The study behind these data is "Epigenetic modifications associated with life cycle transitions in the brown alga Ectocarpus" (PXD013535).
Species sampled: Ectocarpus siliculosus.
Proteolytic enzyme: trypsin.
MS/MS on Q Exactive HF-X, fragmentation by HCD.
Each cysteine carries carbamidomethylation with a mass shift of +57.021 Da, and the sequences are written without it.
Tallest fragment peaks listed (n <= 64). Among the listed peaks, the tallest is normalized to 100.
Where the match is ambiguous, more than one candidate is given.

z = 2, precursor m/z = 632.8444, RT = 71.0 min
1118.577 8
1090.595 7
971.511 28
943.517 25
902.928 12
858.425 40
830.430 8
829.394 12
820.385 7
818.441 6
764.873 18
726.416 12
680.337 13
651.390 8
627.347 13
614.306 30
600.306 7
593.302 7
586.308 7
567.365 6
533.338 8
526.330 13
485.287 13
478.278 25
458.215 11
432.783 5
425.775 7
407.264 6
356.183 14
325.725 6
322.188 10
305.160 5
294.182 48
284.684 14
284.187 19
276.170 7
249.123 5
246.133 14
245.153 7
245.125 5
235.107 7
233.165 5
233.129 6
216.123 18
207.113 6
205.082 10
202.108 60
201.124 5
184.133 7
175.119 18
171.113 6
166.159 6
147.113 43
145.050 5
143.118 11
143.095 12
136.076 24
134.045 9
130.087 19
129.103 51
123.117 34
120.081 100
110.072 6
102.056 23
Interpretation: RWDGVPFIFK
P(correct): 0.99
Molecular formula: C63H89N15O13
Error: -1.7 ppm
Matched intensity: 45%
Cleavages seen: 6 of 9
Taxon: Ectocarpus siliculosus
Neutral mass: 1263.674 Da
Residues whose order the peaks leave open: R1-D3, G4-V5
Peaks accounted for: {"120.081": "F immonium", "129.103": "y1-H2O+", "130.087": "y1-NH3+", "147.113": "y1+", "276.170": "y2-H2O+", "294.182": "y2+", "356.183": "b6++", "407.264": "y3+", "458.215": "b3+", "586.308": "a5+", "614.306": "b5+", "651.390": "y5+", "830.430": "a7+", "858.425": "b7+", "943.517": "a8+", "971.511": "b8+", "1118.577": "b9+"}
Another precursor seems to contribute: KAQLGEVFEFDRTSLESDGVFR (4+), giving y1+ 175.119, y2+ 322.188, y4+ 478.278, y5+ 593.302, b6+ 627.347, y6+ 680.337, b7+ 726.416